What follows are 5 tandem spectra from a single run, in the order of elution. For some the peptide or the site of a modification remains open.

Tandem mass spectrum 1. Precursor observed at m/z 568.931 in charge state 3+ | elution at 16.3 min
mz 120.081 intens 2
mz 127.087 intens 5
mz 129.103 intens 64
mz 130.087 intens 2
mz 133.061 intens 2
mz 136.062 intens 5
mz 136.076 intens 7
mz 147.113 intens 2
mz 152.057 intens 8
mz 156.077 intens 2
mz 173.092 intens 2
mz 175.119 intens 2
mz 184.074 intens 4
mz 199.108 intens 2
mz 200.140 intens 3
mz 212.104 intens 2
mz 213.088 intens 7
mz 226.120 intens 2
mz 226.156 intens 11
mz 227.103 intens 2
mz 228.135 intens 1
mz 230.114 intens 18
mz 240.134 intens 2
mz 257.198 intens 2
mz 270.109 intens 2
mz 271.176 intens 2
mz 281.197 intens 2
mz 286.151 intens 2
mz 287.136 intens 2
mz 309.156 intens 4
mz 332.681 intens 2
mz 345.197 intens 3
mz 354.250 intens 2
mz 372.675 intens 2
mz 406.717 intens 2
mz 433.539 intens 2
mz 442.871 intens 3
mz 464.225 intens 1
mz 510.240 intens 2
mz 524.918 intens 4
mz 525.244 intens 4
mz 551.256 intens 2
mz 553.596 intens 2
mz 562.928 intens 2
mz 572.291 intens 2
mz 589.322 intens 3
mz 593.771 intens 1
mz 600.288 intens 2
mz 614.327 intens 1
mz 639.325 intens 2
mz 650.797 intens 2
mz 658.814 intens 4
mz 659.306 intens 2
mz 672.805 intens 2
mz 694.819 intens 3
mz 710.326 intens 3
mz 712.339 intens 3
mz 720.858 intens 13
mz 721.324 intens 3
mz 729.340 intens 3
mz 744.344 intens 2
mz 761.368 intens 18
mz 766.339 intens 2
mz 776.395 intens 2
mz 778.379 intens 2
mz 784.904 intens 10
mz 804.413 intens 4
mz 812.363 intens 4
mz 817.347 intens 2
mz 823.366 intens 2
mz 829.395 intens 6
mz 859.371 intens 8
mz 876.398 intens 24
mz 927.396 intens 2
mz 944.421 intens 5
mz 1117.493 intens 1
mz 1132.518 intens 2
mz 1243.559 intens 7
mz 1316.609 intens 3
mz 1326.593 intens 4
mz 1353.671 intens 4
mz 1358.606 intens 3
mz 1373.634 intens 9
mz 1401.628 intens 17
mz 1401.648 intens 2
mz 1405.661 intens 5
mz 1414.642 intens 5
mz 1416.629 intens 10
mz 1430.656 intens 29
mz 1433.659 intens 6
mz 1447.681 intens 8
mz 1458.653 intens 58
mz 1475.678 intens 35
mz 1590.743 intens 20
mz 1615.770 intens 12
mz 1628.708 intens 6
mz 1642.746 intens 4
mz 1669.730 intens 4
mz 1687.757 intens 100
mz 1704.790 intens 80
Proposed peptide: REFRGDDGRGGGTGGPN [90%]
What each peak is:
- 120.08: immonium F
- 133.06: y1
- 212.10: y2-18
- 213.09: y2-17
- 230.11: y2
- 270.11: y3-17
- 286.15: b2
- 287.14: y3
- 372.68: b6-17^2
- 562.93: prec-18^3
- 572.29: b4-17
- 589.32: b4
- 593.77: b11-17^2
- 672.81: b13-17^2
- 710.33: y15^2
- 729.34: b15-18^2
- 744.34: b6-17
- 761.37: b6
- 766.34: y16-17^2
- 812.36: y10-17
- 829.40: y10
- 859.37: b7-17
- 876.40: b7
- 927.40: y11-17
- 944.42: y11
- 1243.56: b12-17
- 1401.63: b14-17
- 1447.68: a15
- 1458.65: b15-17
- 1475.68: b15
- 1704.79: prec

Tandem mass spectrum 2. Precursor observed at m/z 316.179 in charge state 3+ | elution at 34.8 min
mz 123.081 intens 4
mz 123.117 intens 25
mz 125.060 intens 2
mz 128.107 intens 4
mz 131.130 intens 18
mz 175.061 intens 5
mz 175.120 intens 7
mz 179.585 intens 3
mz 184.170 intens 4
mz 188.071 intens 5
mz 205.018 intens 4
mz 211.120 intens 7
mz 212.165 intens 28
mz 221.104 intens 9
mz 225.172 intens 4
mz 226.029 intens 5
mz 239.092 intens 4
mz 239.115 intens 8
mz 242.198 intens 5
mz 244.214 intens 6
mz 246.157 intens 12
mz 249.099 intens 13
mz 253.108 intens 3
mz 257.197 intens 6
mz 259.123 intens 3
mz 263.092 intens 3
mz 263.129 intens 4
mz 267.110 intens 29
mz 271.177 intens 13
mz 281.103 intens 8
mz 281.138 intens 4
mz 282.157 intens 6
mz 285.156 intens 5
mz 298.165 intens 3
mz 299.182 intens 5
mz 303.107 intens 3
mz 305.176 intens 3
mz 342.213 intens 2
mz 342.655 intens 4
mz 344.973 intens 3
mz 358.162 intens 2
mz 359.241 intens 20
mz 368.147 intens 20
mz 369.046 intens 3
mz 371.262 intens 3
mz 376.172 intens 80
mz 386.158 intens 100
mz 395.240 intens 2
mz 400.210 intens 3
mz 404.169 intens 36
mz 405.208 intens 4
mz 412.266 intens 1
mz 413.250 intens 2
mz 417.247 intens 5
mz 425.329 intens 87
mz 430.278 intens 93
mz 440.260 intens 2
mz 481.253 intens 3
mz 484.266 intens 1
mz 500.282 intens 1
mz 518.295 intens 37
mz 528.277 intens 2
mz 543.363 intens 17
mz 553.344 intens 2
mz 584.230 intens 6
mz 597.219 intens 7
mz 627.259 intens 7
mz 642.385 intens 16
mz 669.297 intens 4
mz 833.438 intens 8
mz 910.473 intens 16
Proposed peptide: HEHIAARL [90%]
What each peak is:
- 239.12: a2
- 249.10: b2-18
- 267.11: b2
- 271.18: y2-17
- 299.18: AAR internal
- 342.21: y3-17
- 359.24: y3
- 376.17: a3
- 386.16: b3-18
- 404.17: b3
- 412.27: y4-18
- 413.25: y4-17
- 430.28: y4
- 543.36: y5

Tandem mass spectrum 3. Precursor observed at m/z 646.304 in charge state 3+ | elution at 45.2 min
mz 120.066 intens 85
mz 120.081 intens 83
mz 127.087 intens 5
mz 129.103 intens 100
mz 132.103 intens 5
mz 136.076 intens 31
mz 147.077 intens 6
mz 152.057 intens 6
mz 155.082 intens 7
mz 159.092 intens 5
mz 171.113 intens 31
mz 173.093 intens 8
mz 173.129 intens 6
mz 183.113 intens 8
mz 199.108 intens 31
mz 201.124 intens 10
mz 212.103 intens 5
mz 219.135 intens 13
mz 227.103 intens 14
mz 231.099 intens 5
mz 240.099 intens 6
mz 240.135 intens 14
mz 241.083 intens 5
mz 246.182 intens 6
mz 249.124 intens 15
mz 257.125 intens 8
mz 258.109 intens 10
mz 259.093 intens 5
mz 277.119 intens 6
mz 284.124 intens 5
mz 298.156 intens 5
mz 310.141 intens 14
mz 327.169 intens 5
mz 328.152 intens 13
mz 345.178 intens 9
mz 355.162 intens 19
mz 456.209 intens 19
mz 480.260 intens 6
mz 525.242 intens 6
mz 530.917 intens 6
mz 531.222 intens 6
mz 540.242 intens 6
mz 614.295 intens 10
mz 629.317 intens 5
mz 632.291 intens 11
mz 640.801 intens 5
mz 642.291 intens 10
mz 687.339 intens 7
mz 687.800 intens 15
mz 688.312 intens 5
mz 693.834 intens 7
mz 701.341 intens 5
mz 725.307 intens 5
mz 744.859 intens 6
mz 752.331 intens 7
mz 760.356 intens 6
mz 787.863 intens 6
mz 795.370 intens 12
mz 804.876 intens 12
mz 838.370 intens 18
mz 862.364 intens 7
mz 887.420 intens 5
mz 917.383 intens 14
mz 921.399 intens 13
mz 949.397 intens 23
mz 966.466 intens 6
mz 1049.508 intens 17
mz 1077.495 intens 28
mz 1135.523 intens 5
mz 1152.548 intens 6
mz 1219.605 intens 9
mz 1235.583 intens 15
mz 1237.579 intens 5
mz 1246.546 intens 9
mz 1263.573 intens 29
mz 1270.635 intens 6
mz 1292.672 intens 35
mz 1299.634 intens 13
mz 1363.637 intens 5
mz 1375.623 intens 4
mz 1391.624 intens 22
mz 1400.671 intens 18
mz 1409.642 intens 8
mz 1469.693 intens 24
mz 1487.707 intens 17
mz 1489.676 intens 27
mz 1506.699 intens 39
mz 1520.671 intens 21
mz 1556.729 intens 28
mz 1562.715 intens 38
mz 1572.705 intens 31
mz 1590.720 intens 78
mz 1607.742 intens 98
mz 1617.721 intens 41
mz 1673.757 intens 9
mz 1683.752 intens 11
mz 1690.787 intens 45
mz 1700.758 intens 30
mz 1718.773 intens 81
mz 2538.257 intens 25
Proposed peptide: TPEQWKSHRSYSCQVT [98%]
What each peak is:
- 120.07: y1
- 136.08: immonium Y
- 159.09: immonium W
- 171.11: a2
- 199.11: b2
- 201.12: y2-18
- 219.14: y2
- 310.14: b3-18
- 328.15: b3
- 355.16: PEQ internal
- 456.21: b4
- 614.30: a5
- 642.29: b5
- 1219.61: b10-18
- 1400.67: b11
- 1469.69: b12-18
- 1487.71: b12
- 1562.72: a13
- 1572.71: b13-18
- 1590.72: b13
- 1690.79: a14
- 1700.76: b14-18
- 1718.77: b14

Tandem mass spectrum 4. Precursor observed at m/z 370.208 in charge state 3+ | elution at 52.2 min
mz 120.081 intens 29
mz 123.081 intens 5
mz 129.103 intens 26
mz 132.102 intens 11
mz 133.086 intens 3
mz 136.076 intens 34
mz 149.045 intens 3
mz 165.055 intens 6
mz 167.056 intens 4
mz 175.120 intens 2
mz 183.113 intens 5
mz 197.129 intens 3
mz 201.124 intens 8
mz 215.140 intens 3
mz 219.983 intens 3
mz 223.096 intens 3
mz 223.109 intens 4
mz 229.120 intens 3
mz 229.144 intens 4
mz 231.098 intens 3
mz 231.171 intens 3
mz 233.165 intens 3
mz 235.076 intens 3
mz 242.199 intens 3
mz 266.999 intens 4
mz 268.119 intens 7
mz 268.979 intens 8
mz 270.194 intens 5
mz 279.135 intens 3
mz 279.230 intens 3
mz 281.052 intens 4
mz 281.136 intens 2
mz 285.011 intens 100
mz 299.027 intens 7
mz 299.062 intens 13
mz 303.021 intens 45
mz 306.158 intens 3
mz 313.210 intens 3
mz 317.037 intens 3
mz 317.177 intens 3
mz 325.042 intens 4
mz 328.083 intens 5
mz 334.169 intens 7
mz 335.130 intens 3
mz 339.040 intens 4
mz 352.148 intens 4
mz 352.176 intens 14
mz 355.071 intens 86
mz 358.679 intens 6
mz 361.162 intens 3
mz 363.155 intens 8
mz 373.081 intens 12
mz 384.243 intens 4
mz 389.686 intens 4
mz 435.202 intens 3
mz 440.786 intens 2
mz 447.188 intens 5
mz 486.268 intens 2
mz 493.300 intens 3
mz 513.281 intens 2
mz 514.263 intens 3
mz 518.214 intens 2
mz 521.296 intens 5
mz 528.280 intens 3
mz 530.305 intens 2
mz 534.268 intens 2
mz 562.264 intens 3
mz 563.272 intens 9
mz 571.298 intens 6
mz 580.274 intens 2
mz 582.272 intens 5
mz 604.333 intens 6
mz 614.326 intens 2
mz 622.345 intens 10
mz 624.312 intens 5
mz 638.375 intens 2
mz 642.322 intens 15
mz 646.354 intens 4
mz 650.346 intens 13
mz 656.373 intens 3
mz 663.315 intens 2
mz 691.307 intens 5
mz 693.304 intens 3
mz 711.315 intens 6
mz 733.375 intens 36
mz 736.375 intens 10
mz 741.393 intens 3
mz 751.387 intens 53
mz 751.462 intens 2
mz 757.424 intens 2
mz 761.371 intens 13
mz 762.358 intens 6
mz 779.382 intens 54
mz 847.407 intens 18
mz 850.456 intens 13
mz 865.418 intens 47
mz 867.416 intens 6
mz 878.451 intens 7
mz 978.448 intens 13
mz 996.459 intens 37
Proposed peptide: VEEIRNHVL [65%]
What each peak is:
- 132.10: y1
- 201.12: a2
- 229.12: b2
- 231.17: y2
- 638.38: y5
- 741.39: b6
- 751.46: y6
- 850.46: a7
- 878.45: b7

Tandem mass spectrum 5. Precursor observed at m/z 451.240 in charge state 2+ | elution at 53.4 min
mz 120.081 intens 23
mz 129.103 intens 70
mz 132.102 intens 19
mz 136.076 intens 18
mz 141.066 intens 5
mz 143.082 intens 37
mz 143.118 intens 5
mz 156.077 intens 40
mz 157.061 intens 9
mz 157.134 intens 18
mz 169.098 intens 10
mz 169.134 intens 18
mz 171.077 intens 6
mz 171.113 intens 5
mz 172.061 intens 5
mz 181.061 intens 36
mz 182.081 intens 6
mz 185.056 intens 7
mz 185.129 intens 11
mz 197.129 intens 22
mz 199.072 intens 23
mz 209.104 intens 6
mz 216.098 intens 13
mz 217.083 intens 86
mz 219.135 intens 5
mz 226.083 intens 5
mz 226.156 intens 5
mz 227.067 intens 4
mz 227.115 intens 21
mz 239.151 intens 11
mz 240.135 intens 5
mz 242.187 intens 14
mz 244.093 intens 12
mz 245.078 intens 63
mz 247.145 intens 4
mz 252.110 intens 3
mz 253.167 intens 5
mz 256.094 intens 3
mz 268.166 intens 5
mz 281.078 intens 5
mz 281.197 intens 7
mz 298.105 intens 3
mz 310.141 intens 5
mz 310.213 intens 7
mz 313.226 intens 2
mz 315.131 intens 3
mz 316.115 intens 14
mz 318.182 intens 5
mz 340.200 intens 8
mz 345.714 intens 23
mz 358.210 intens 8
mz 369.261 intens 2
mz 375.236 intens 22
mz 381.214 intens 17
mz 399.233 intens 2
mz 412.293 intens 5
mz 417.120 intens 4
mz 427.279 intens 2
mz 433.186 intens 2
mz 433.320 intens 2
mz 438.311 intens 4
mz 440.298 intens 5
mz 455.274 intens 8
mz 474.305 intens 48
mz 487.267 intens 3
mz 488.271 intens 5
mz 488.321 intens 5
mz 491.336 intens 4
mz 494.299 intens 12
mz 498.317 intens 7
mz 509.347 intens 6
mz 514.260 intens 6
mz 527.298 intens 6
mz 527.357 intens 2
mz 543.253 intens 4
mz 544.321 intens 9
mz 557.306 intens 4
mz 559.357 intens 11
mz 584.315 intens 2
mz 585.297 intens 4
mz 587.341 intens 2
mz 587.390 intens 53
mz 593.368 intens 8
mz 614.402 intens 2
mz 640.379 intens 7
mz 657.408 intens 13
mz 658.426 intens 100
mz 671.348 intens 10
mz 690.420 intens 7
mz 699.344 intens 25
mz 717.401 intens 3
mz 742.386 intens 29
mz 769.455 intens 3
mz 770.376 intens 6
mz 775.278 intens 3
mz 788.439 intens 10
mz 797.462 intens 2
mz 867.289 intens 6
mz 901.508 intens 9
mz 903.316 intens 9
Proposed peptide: DELRANAL [90%]
What each peak is:
- 132.10: y1
- 185.13: y2-18
- 217.08: a2
- 227.07: b2-18
- 245.08: b2
- 514.26: b4
- 527.30: y5-17
- 544.32: y5
- 557.31: a5
- 585.30: b5
- 640.38: y6-17
- 657.41: y6
- 671.35: a6
- 699.34: b6
- 742.39: a7
- 770.38: b7

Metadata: Organism(s): Homo sapiens. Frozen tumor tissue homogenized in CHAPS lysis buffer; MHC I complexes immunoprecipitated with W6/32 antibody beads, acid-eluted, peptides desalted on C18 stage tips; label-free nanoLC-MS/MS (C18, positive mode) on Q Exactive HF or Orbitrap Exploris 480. Digestion enzyme: none used.